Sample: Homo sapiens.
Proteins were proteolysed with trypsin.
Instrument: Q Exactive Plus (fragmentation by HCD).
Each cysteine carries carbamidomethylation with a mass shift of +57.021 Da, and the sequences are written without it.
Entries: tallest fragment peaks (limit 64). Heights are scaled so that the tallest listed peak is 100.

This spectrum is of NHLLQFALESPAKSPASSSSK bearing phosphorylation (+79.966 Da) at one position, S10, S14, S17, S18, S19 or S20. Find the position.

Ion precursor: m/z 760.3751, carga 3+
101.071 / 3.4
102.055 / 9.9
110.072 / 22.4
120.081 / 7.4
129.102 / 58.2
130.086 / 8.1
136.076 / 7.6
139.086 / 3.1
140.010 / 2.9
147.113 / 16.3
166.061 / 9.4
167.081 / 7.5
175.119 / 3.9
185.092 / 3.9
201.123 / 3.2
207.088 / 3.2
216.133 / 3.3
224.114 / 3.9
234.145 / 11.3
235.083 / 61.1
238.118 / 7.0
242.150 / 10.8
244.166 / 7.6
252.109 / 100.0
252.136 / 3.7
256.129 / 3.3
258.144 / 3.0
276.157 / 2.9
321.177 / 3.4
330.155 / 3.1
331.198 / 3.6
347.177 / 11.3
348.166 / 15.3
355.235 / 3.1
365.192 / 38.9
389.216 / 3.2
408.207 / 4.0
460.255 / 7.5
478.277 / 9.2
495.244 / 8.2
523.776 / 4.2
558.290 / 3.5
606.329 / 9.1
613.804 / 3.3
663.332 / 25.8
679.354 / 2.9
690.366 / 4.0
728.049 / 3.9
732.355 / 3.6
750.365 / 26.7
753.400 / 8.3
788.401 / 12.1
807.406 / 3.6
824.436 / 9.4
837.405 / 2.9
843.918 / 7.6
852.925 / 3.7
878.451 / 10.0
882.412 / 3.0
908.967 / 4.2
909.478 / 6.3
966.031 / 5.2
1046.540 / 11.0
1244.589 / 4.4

Site assignment: S10 (NHLLQFALES[Phospho]PAKSPASSSSK). Modification at S10 explains y8 at 750.365, y9 at 878.451 and y11 at 1046.540; modification at S14 does not. Judged by y7 at 663.332, y8 at 750.365 and y11 at 1046.540, the fit is to S10 and not to S17. On the basis of y7 at 663.332, y8 at 750.365 and y11 at 1046.540, the site that fits is S10, not S18.

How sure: confident
Explained peaks:
m/z 101.07: imm Q
m/z 102.06: imm E
m/z 110.07: imm H
m/z 120.08: imm F
m/z 129.10: y1-H2O
m/z 130.09: y1-NH3
m/z 147.11: y1
m/z 167.08: internal SP-H2O
m/z 185.09: internal SP
m/z 216.13: y2-H2O
m/z 224.11: a2
m/z 234.15: y2
m/z 235.08: b2-NH3
m/z 238.12: internal SPA-H2O
m/z 242.15: internal LQ
m/z 252.11: b2
m/z 256.13: internal SPA
m/z 321.18: y3
m/z 347.18: b3-H2O
m/z 348.17: b3-NH3
m/z 355.24: internal LLQ
m/z 365.19: b3
m/z 389.22: internal LQF
m/z 408.21: y4
m/z 460.26: b8-H2O++
m/z 478.28: b4
m/z 495.24: y5
m/z 523.78: y11++
m/z 558.29: y12-H3PO4++
m/z 606.33: b5
m/z 663.33: y7
m/z 679.35: y14-H3PO4++
m/z 732.36: y8-H2O
m/z 750.37: y8
m/z 753.40: b6
m/z 788.40: y16-H3PO4++
m/z 807.41: b7-NH3
m/z 824.44: b7
m/z 837.41: y16++
m/z 878.45: y9
m/z 908.97: y18-H3PO4++
m/z 1046.54: y11
m/z 1244.59: y13-H3PO4